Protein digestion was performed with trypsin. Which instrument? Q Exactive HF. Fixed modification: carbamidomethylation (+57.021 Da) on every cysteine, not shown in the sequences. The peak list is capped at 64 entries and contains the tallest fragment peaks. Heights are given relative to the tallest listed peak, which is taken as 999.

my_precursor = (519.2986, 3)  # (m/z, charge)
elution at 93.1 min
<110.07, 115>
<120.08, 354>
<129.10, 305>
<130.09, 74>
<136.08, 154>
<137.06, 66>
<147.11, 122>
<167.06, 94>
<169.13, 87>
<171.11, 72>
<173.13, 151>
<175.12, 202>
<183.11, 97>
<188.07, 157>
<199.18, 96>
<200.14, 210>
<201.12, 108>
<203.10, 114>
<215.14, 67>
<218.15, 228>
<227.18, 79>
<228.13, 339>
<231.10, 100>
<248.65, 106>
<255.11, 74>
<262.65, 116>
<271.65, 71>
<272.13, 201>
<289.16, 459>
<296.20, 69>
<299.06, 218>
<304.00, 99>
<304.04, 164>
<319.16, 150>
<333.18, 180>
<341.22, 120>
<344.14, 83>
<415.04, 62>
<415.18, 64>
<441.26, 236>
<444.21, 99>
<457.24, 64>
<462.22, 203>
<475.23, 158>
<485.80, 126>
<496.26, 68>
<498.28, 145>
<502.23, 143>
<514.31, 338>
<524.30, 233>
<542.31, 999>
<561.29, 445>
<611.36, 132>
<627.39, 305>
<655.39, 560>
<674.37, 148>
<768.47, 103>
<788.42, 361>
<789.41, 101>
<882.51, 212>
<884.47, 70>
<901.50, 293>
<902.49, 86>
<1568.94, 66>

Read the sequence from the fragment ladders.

The precursor, m/z 519.2986 with charge state 3+, has neutral mass 1554.874 Da.

y fragments, read from the C-terminus, starting with one water and one proton (19.018):
y1 147.11: +128.09 = K
y2 218.15: +71.04 = A
y3 333.18: +115.03 = D
y4 462.22: +129.04 = E
y5 561.29: +99.07 = V
y6 674.37: +113.08 = L/I
y7 788.42: +114.05 = N
y8 901.50: +113.08 = L/I
From the final y ion to the whole peptide (MH+): 654.38 = residues left unassigned

b series, N-terminal end first, starting from the mass of a proton (1.007):
b? 441.26: +440.25 = residues left unassigned
b? 542.31: +101.05 = T
b? 655.39: +113.08 = L/I
b? 768.47: +113.08 = L/I
b? 882.51: +114.04 = N

These steps get as far as [440.25 Da]TLLNLVEDAK, leaving the gaps open. Mass does not tell L from I, so L stands for either.

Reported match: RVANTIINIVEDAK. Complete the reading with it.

RVAN accounts for the 440.25 gap (calc. 440.250).
Total: 1554.873 Da calculated, 1554.874 Da from the precursor.

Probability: 99%
Ions assigned:
120.08: b2-NH3++
129.10: y1-H2O
130.09: y1-NH3
147.11: y1
171.11: int VA
199.18: int II-CO
200.14: y2-H2O
201.12: y2-NH3
215.14: int TI
218.15: y2
227.18: int II
228.13: int IN
262.65: b5-H2O++
271.65: b5++
333.18: y3
341.22: int IIN
344.14: int VED
415.18: int VEDA
441.26: b4
444.21: y4-H2O
462.22: y4
514.31: a5
524.30: b5-H2O
542.31: b5
561.29: y5
627.39: a6
655.39: b6
674.37: y6
768.47: b7
788.42: y7
882.51: b8
884.47: y8-NH3
901.50: y8